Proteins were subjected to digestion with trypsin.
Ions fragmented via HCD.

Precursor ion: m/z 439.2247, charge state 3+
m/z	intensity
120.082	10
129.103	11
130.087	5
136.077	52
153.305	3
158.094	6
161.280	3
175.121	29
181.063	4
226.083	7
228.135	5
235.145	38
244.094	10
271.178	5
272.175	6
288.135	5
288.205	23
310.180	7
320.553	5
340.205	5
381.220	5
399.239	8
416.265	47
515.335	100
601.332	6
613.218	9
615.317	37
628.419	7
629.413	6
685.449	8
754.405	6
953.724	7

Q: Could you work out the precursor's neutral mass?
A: Neutral mass = 3 × (m/z − 1.00728) = 1314.652 Da.

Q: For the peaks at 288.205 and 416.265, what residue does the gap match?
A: The spacing comes out at 128.060. That corresponds to glutamine (Q), residue mass 128.059.

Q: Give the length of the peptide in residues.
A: Residue count: 11.

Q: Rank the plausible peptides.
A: {"EEENEGIVQLR": "99%"}

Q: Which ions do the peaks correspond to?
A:
y1: 175.121
y2: 288.205
y3: 416.265
y4: 515.335
y5: 628.419
y8+++: 310.180
y1-NH3: 158.094
y2-NH3: 271.178
y3-NH3: 399.239
b5-H2O: 613.218
internal EN-H2O: 226.083
internal VQ: 228.135
internal EN: 244.094